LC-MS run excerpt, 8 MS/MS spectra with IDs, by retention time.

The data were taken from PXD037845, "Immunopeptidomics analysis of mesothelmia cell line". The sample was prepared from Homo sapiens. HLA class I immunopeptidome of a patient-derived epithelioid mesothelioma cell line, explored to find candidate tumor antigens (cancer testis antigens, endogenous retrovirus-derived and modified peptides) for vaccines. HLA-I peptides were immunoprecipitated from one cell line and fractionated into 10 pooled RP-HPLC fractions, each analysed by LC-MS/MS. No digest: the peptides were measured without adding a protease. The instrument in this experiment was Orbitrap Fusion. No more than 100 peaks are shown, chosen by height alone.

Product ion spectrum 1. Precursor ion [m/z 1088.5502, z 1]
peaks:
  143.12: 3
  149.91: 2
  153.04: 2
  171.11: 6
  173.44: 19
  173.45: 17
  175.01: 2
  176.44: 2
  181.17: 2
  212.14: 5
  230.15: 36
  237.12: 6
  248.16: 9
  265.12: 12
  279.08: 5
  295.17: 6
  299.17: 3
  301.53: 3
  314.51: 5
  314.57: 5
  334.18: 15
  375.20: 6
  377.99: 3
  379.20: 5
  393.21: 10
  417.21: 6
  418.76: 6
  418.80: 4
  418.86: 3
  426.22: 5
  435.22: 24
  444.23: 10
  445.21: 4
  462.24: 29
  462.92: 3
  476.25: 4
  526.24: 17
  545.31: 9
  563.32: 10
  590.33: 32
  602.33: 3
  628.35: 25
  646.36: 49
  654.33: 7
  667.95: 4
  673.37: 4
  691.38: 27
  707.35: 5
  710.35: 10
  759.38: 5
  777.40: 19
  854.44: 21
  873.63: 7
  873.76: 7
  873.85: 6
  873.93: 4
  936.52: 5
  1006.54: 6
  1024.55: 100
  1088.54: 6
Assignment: AVYTKM[+15.9949]MTK
Match probability: 98%
Modifications: oxidation on M6; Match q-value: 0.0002; Order not shown by the fragments: A1-V2, T8-K9
Explained peaks: precursor-CH4SO at 1024.55, b6-CH4SO at 646.36, y2-H2O at 230.15, y5-CH4SO at 590.33, y4-CH4SO at 462.24, y6-CH4SO at 691.38, b4 at 435.22, y7-CH4SO at 854.44, b7-CH4SO at 777.40, y4 at 526.24, b3 at 334.18, b5 at 563.32, b6 at 710.35, b5-H2O at 545.31, y2 at 248.16, y5 at 654.33, precursor at 1088.54, b4-H2O at 417.21, b2 at 171.11, y3 at 379.20, a2 at 143.12

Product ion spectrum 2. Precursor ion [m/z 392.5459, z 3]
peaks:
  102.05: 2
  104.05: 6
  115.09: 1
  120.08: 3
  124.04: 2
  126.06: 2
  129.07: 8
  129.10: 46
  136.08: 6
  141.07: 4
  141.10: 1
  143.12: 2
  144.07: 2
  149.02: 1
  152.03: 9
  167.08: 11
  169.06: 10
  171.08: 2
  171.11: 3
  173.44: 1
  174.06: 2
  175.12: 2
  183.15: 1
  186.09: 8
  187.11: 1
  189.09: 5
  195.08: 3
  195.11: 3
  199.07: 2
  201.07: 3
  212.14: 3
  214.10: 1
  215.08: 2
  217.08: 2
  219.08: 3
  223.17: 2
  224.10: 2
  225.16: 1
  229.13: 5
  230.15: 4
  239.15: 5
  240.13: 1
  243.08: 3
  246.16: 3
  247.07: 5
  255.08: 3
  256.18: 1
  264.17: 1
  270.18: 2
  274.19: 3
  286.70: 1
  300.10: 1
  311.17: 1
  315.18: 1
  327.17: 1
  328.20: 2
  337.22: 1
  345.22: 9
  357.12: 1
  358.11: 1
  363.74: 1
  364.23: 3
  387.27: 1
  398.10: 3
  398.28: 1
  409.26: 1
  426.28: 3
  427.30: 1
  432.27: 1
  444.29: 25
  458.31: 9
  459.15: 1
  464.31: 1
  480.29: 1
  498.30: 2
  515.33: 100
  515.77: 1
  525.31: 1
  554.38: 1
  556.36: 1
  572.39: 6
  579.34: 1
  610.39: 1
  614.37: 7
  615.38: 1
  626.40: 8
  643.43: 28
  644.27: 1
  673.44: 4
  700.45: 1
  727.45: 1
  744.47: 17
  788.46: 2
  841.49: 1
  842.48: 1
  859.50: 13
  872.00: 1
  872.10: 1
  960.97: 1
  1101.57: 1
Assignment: GQMDTKGLVRA
Match probability: 99%
Modifications: none; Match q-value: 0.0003; Order not shown by the fragments: G1-Q2, R10-A11
Explained peaks: y5 at 515.33, y6 at 643.43, y7 at 744.47, y8 at 859.50, b2-NH3 at 169.06, y4 at 458.31, y3 at 345.22, y6-NH3 at 626.40, b2 at 186.09, imm. M at 104.05, int MD at 247.07, int DT-CO at 189.09, y2-NH3 at 229.13, int TK at 230.15, int GL at 171.11, y2 at 246.16, int TK-H2O at 212.14, int GLVR at 426.28, int MD-CO at 219.08, y3-NH3 at 328.20, int DT at 217.08, int GL-CO at 143.12, int GLV at 270.18, y5-NH3 at 498.30, int DT-H2O at 199.07, int KGLV at 398.28, y10-NH3 at 1101.57, y8-H2O at 841.49, y8-NH3 at 842.48, b6-NH3 at 644.27, int VR at 256.18, y7-H2O++ at 363.74, y7-NH3 at 727.45, b3-NH3 at 300.10

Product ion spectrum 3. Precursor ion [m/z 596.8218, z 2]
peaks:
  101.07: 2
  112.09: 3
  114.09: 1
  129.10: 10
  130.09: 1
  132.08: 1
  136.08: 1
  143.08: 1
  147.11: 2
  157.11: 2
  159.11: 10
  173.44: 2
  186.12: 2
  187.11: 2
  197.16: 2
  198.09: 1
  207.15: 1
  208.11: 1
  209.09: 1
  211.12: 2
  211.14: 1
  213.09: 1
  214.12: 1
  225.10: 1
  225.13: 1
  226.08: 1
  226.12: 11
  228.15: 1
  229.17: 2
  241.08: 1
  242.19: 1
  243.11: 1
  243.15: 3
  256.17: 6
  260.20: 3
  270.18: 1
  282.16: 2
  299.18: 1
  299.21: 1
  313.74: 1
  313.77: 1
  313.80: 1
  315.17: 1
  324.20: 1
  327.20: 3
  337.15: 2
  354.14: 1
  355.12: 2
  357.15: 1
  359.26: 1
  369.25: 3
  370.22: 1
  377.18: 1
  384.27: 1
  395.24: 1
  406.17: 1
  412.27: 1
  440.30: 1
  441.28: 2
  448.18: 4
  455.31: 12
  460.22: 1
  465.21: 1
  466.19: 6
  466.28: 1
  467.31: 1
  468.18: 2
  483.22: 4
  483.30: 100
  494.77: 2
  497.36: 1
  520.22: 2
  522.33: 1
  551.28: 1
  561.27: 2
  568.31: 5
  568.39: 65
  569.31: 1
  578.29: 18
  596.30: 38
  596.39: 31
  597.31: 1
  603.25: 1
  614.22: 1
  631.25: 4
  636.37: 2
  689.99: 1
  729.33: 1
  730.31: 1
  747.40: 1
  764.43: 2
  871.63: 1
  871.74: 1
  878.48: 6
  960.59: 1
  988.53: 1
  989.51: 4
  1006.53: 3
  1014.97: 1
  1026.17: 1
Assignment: SVQNQNYVLK
Match probability: 90%
Modifications: none; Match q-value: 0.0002; Order not shown by the fragments: S1-V2
Explained peaks: a2 at 159.11, y1-H2O at 129.10, y7 at 878.48, y8-NH3 at 989.51, y2 at 260.20, y8 at 1006.53, y1 at 147.11, y6 at 764.43, y5 at 636.37, imm. Q at 101.07, b2 at 187.11, y3 at 359.26, y1-NH3 at 130.09, y4 at 522.33, y6-NH3 at 747.40, y2-H2O at 242.19, imm. Y at 136.08, b3 at 315.17

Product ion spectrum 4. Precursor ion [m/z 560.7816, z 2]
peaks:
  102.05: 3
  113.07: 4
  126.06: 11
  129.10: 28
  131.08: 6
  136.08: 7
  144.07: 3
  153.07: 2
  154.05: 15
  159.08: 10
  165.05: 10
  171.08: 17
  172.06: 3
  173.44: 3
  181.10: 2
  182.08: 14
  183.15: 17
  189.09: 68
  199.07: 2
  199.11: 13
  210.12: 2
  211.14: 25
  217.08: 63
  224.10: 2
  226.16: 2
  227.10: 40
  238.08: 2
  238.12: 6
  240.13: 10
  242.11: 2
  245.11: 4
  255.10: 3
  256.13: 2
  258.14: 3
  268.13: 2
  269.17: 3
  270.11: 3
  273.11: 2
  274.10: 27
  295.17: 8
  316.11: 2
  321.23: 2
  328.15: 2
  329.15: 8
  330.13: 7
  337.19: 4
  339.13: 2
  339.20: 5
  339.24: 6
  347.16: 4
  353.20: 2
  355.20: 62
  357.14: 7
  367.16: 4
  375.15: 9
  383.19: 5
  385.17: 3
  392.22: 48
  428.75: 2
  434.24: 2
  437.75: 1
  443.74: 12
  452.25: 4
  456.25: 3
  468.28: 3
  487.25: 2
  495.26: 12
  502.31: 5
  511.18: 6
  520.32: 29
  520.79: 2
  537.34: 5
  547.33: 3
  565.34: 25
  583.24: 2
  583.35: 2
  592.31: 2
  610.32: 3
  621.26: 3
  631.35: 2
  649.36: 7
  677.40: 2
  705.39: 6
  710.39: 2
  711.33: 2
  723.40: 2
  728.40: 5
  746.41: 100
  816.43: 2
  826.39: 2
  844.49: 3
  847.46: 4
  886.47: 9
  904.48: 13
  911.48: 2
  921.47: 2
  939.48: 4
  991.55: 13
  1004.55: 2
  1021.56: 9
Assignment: SEGTPEKPLY
Match probability: 99%
Modifications: none; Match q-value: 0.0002; Order not shown by the fragments: S1-E2
Explained peaks: y6 at 746.41, a2 at 189.09, b2 at 217.08, int PEK at 355.20, y3 at 392.22, int PE at 227.10, y4 at 520.32, b3 at 274.10, int PEKPL at 565.34, int PL at 211.14, int PL-CO at 183.15, y1 at 182.08, int TP at 199.11, y8 at 904.48, y8-H2O++ at 443.74, int EK-H2O at 240.13, int GT at 159.08, y8-H2O at 886.47, b4 at 375.15, y2 at 295.17, y5 at 649.36, b4-H2O at 357.14, imm. Y at 136.08, int GTP-H2O at 238.12, int KPL at 339.24, int GT-CO at 131.08, y4-H2O at 502.31, y6-H2O at 728.40, int PEKP at 452.25, a4 at 347.16, y7 at 847.46, int PEK-H2O at 337.19, b9 at 939.48, int EK at 258.14, int EGTP at 385.17, int EKPL at 468.28, int TPEK at 456.25, imm. E at 102.05, b2-H2O at 199.07, int TP-H2O at 181.10, b6-H2O at 583.24, b9-H2O at 921.47, a9 at 911.48, int GTP at 256.13, y5-H2O at 631.35, b7-H2O at 711.33, int KP at 226.16, b8 at 826.39, int TPE at 328.15

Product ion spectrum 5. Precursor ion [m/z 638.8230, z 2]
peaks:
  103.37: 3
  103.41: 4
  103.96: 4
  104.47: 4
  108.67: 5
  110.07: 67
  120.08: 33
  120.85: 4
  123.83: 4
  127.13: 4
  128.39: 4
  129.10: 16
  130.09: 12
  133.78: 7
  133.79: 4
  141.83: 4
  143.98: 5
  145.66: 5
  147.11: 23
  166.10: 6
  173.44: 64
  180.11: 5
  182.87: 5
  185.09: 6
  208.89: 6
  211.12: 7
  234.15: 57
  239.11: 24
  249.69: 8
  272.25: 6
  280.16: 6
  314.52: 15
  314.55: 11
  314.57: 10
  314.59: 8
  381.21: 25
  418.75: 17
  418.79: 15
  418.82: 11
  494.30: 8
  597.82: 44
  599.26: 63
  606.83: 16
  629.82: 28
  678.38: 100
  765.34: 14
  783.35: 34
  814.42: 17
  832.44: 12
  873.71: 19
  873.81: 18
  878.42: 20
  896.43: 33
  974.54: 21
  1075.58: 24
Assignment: HTM[+15.9949]NVPSLFSK
Match probability: 99%
Modifications: oxidation on M3; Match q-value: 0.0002; Order not shown by the fragments: H1-T2, M3-V5, P6-S7
Explained peaks: y6 at 678.38, imm. H at 110.07, b5 at 599.26, y2 at 234.15, b7 at 783.35, b8 at 896.43, imm. F at 120.08, precursor-H2O++ at 629.82, y3 at 381.21, b2 at 239.11, y10-CH4SO at 1075.58, y1 at 147.11, y9-CH4SO at 974.54, b8-H2O at 878.42, y1-H2O at 129.10, precursor-CH4SO++ at 606.83, b7-H2O at 765.34, y1-NH3 at 130.09, y4 at 494.30, a2 at 211.12, int PS at 185.09

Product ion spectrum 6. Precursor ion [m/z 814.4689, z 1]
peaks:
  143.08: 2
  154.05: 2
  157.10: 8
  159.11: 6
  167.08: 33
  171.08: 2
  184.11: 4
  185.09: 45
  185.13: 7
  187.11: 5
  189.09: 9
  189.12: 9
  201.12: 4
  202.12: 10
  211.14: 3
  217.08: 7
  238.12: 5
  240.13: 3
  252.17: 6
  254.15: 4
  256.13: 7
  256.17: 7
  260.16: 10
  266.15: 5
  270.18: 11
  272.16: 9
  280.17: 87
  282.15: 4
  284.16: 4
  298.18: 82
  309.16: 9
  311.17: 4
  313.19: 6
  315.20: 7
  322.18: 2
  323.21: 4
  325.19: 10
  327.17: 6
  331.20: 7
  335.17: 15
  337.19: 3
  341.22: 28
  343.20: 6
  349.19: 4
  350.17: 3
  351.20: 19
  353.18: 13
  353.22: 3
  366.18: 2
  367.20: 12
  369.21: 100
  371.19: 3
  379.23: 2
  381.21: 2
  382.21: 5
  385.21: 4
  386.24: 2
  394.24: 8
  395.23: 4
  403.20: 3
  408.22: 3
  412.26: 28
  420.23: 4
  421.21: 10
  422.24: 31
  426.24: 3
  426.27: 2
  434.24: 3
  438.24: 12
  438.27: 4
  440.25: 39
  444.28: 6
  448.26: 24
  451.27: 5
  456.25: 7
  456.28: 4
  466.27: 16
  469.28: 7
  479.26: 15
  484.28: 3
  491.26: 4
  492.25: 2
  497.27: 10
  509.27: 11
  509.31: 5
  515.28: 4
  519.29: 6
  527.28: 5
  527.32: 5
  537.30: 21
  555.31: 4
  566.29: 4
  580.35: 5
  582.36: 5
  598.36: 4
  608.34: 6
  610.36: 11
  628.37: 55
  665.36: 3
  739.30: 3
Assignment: SVPSLAAGL
Match probability: 99%
Modifications: none; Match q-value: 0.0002; Order not shown by the fragments: S1-V2, G8-L9
Explained peaks: y7 at 628.37, b6-H2O at 537.30, b5-H2O at 466.27, b4-H2O at 353.18, y7-H2O at 610.36, y3 at 260.16, y2 at 189.12, a3 at 256.17, y4 at 331.20, b7-H2O at 608.34, y5 at 444.28, a2 at 159.11, a4 at 343.20, y4-H2O at 313.19, a6 at 527.32, b2 at 187.11, b3 at 284.16, a5 at 456.28, b6 at 555.31, b8-H2O at 665.36, b5 at 484.28, b4 at 371.19

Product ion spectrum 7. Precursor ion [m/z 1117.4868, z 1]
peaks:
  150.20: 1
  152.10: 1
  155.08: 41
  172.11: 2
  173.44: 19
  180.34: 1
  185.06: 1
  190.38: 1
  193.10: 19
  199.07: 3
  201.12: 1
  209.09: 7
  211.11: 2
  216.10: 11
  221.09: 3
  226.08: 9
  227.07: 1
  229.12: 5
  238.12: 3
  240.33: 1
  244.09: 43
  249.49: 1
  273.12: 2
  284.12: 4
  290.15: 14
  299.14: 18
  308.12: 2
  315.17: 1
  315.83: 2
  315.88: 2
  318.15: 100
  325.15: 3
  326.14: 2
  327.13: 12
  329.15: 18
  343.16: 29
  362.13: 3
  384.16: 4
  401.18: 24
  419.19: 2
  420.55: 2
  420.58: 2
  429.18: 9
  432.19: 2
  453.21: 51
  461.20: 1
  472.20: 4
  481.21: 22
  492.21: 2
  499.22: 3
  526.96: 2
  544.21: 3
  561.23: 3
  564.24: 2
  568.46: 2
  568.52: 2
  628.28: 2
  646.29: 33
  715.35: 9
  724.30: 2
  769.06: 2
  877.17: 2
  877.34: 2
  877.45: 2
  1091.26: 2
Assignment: NEVEPGYYF
Match probability: 99%
Modifications: none; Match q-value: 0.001; Order not shown by the fragments: N1-E2, P5-G6, Y8-F9
Explained peaks: int PGY at 318.15, b2 at 244.09, y5 at 646.29, b3 at 343.16, int PGYY at 481.21, y2 at 329.15, a2 at 216.10, b4 at 472.20, int GYY at 384.16, int EPG at 284.12, y3 at 492.21, a3 at 315.17

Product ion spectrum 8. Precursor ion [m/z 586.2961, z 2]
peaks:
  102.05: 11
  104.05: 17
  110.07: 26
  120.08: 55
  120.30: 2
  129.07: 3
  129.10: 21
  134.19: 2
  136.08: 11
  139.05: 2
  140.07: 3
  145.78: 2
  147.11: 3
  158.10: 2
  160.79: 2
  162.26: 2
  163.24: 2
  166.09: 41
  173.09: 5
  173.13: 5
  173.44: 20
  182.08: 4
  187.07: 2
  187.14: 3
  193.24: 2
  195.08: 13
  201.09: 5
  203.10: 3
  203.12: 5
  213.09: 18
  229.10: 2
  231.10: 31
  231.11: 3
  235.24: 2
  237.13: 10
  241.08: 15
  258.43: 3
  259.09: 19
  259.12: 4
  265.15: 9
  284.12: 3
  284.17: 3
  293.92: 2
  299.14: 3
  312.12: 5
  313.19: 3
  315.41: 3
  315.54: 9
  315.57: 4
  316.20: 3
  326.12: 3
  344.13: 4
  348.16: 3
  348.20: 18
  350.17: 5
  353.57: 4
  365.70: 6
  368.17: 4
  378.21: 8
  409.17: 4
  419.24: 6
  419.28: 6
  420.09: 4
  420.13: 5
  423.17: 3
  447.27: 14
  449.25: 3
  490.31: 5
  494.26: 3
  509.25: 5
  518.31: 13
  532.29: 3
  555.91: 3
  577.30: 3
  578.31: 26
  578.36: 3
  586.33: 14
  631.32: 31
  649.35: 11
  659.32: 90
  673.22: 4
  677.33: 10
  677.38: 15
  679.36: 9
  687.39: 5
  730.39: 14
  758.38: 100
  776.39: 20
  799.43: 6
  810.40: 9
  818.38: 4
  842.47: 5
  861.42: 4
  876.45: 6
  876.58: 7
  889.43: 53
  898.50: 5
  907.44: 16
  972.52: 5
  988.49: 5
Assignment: EEAPLHVMVF
Match probability: 99%
Modifications: none; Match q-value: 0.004; Order not shown by the fragments: P4-H6
Explained peaks: b7-H2O at 758.38, b6-H2O at 659.32, imm. F at 120.08, b8-H2O at 889.43, y1 at 166.09, a2 at 231.10, int PLHVM at 578.31, imm. H at 110.07, b7 at 776.39, b2 at 259.09, int PLH at 348.20, imm. M at 104.05, b8 at 907.44, b2-H2O at 241.08, int PLHVMV at 677.38, int PLHV at 447.27, a1 at 102.05, int HV at 237.13, b6 at 677.33, y2 at 265.15, int APLH at 419.24, int EA at 201.09, int EA-CO at 173.09, b9-H2O at 988.49, b3-H2O at 312.12, y7 at 842.47, int VM-CO at 203.12, int HVM at 368.17, b4-H2O at 409.17, int VM at 231.11